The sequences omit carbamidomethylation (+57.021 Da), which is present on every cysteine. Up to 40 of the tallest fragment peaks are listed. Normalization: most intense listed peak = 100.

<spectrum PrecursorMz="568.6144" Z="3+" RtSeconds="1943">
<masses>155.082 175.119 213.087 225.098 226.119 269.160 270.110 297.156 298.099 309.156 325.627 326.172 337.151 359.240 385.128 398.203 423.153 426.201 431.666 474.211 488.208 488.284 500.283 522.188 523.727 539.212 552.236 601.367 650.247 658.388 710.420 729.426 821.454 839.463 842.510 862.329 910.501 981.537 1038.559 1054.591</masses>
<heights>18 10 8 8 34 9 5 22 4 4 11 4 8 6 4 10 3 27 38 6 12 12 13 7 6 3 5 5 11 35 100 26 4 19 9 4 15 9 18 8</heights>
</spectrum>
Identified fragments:
- 175.12: y1
- 225.10: b2
- 325.63: b5++
- 326.17: int PDL
- 359.24: y3
- 385.13: b3
- 423.15: b7-NH3++
- 431.67: b7++
- 488.21: b8++
- 488.28: y4
- 522.19: b4
- 523.73: b9++
- 552.24: b10++
- 601.37: y5
- 650.25: b5
- 658.39: y6
- 729.43: y7
- 842.51: y8
- 862.33: b7
- 1054.59: y10
Hits:
#1 SHCHQPDLAGLEALR | 99%
Mods: only the fixed ones; Molecular formula: C71H114N24O23S; Precursor mass error: +0.3 ppm; Backbone bonds with an ion: 11 of 14

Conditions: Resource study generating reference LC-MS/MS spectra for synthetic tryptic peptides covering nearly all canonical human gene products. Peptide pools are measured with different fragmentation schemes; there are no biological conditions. The sample: run type: standard. The fragments were produced by HCD. These are synthetic peptides, not a digest.